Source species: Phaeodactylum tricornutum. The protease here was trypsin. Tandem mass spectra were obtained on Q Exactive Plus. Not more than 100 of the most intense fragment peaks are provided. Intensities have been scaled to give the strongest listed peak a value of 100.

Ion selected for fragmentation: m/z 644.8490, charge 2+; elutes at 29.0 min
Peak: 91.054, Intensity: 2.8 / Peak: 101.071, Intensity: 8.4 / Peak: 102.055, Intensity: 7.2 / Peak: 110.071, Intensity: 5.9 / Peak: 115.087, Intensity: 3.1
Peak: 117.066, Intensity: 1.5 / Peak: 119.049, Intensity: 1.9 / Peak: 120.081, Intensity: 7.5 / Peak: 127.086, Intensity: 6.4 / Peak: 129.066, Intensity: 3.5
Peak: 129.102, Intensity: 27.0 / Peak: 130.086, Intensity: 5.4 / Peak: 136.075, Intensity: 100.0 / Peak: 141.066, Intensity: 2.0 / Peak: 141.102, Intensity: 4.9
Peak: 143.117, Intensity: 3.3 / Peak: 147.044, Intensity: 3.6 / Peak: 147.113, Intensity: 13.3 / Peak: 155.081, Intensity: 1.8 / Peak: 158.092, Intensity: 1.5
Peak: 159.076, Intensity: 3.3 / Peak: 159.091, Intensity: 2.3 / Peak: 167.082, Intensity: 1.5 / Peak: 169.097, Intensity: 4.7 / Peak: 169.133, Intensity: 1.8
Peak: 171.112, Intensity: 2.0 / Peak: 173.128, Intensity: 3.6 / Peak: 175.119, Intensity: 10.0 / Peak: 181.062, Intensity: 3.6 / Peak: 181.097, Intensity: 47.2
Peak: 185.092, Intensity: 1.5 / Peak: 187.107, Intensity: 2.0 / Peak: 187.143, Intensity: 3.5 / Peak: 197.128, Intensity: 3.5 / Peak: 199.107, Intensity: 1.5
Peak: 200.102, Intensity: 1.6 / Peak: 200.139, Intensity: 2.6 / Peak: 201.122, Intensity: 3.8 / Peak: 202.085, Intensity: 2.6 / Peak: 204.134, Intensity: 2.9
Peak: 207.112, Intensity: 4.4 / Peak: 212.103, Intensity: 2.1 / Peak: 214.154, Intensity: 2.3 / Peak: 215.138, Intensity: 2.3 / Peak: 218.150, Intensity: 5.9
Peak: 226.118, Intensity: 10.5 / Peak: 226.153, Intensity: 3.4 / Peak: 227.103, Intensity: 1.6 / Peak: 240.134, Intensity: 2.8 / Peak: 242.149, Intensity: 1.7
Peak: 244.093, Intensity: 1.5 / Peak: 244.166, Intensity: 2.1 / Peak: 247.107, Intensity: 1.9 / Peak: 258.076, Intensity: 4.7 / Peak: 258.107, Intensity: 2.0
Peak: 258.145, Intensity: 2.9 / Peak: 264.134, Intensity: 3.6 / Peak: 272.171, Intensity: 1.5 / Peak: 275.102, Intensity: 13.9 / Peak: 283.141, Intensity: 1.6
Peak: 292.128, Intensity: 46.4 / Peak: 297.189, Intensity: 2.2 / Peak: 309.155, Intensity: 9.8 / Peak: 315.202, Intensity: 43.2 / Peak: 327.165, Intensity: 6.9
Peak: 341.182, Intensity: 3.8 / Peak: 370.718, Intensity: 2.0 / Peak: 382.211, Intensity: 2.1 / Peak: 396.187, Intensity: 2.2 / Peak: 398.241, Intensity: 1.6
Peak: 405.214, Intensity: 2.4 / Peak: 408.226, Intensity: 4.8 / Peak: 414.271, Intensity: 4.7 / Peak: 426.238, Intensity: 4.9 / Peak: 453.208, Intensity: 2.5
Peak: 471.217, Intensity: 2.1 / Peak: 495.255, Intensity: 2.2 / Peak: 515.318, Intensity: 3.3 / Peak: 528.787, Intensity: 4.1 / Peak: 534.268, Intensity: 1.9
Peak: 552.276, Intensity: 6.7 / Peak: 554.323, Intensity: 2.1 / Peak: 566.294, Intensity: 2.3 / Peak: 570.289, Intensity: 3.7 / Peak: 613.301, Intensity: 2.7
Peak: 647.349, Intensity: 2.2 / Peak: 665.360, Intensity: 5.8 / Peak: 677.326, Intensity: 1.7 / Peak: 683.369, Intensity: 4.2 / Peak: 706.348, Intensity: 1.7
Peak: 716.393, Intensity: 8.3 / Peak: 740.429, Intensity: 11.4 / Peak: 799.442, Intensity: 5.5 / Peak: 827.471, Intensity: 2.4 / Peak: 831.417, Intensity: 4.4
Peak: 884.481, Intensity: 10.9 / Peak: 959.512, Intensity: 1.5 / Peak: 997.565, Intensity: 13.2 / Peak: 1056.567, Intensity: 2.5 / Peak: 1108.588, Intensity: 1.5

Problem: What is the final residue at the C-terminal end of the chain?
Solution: K, that is, lysine.

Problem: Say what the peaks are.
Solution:
136.075	imm Y
292.128	b2
315.202	y3
129.102	y1-H2O
275.102	b2-NH3
147.113	y1
997.565	y10
740.429	y7
884.481	y9
226.118	int PQ
309.155	int PQT-H2O
101.071	imm Q
327.165	int PQT
218.150	y2
130.086	y1-NH3
141.102	int PA-CO
414.271	y4
169.097	int PA
201.122	y2-NH3
264.134	a2
197.128	int VP
143.117	int LG-CO
515.318	y5
258.145	int LGS
240.134	int LGS-H2O
200.139	y2-H2O
405.214	b3
214.154	int QL-CO
297.189	y3-H2O
370.718	y7²⁺
171.112	int LG
169.133	int VP-CO
242.149	int QL
185.092	int SP
1108.588	y11-NH3
167.082	int SP-H2O

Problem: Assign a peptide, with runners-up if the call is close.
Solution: YQLGSPQTVPAK (prob. 99%)

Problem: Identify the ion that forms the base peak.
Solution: m/z 136.075 is assigned as imm Y, that is, the immonium ion of tyrosine.

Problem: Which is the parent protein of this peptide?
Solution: Protein kinase domain-containing protein (PHATRDRAFT_45008, B7FV98), residues 150 to 161.